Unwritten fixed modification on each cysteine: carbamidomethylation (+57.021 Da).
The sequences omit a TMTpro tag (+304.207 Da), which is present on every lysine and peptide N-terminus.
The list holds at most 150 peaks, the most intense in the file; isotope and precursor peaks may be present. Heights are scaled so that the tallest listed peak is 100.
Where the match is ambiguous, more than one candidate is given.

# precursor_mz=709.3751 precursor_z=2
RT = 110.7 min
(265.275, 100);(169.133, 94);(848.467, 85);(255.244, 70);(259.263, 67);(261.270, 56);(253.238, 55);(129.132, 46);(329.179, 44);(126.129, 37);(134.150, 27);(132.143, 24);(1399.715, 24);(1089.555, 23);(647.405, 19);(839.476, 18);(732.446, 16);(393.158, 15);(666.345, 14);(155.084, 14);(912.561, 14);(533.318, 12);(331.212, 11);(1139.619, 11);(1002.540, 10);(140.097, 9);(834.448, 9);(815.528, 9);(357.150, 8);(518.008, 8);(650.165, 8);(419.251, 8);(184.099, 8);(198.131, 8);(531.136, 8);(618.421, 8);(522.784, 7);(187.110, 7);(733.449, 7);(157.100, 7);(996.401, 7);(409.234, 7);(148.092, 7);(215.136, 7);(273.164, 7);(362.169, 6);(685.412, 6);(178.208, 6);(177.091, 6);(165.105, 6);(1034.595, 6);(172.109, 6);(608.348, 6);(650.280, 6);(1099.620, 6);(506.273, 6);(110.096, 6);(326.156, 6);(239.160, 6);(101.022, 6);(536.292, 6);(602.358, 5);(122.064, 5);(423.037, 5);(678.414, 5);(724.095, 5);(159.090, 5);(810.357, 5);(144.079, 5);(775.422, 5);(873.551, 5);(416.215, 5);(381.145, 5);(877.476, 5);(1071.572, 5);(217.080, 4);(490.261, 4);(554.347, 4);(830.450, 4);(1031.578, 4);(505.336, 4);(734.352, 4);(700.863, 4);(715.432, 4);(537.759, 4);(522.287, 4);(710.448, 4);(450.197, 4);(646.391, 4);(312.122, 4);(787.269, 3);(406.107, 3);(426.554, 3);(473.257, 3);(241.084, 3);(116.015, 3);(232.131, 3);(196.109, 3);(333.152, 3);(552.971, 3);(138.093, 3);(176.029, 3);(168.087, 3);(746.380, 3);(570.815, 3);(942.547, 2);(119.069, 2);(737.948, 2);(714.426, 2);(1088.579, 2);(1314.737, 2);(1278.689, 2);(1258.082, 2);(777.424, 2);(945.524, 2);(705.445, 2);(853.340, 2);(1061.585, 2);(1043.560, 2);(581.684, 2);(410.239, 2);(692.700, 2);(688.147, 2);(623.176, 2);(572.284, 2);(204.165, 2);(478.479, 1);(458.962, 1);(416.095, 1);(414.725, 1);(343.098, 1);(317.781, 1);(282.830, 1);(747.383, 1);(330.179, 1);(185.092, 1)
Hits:
1. DLLSDPGSPVN - 95%
Modifications: only the fixed ones
Elemental formula: C55[13C]7H101N13[15N]2O22
Error: -4.6 ppm
Backbone bonds with an ion: 6 of 10
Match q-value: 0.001
Order taken from the database: D1-L2, L3-D5, V10-N11
Identified fragments: y2 = 232.131; y3 = 329.179; y4 = 416.215; b2 = 533.318; b5 = 848.467; b6 = 945.524; b7 = 1002.540; b8 = 1089.555; b4-H2O = 715.432; b5-H2O = 830.450; b8-H2O = 1071.572; a2 = 505.336; a3 = 618.421; precursor-NH3^2+ = 700.863; reporter = 126.129; reporter = 129.132; reporter = 132.143; reporter = 134.150; y3 M+1 = 330.179

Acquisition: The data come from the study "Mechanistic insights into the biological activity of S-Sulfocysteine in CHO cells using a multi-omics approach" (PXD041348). The sample under study is from Cricetulus griseus. Sample details: run type: fraction series; strain: CHO-K1 GS; material: cells; extract: tryptic peptides, high pH reversed-phase fraction; fraction: fraction 1. Enzyme used for proteolysis: trypsin. The instrument in this experiment was timsTOF Pro.